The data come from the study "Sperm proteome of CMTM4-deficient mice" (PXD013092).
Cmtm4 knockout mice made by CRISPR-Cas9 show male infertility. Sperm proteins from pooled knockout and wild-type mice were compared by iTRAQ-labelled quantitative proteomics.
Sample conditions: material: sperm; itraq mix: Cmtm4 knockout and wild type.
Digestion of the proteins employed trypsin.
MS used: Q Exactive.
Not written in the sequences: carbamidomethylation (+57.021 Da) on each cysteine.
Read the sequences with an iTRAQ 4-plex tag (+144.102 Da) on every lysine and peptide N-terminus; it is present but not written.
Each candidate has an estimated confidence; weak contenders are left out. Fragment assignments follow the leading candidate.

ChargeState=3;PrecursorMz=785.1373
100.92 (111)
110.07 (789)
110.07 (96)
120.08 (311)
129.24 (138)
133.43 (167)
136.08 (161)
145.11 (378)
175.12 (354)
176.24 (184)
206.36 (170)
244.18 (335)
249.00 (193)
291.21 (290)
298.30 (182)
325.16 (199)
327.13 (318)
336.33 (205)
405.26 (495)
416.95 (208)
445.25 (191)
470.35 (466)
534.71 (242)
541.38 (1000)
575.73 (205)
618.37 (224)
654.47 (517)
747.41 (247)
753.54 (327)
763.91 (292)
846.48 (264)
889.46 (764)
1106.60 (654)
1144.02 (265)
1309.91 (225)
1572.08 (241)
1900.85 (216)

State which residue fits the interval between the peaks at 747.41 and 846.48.
A difference of 99.07 is observed; it matches valine (V), residue mass 99.07.

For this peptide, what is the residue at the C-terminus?
Lysine, symbol K.

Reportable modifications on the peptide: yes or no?
Modifications to report: none.

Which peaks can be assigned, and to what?
110.07 immonium H; 120.08 immonium F; 136.08 immonium Y; 145.11 tag ion; 244.18 b1; 291.21 y1; 405.26 y3; 470.35 b3; 541.38 b4; 618.37 y5; 654.47 b5; 747.41 y6; 753.54 b6; 846.48 y7; 1106.60 y9

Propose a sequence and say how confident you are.
- VILALVLPFHPYVENVGGK (confidence 0.99)

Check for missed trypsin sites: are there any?
There are none.

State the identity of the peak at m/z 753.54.
The ion observed at m/z 753.54 is b6. It represents the first 6 residues (VILALV), charge 1+.